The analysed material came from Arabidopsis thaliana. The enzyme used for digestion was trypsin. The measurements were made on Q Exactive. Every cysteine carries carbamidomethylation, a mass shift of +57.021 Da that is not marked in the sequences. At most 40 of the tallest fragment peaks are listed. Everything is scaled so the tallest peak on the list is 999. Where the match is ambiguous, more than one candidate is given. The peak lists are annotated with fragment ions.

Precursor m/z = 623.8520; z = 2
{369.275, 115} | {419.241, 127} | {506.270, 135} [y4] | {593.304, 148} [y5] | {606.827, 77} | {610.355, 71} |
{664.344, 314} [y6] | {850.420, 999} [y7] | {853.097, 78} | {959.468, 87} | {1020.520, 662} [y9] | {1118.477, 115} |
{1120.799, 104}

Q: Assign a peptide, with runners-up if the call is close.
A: LLGIWASPFSR (confidence 0.99)

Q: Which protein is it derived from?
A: Glutathione S-transferase U5 (GSTU5, P46421), residues 9 to 19 (shared; other genes: 3).

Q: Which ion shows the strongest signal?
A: m/z 850.420 is y7: the last 7 residues (WASPFSR), charge 1+.

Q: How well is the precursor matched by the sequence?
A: From the calculated m/z, 623.8508, an error of +2.0 ppm follows.

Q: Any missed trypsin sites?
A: Missed sites: 0.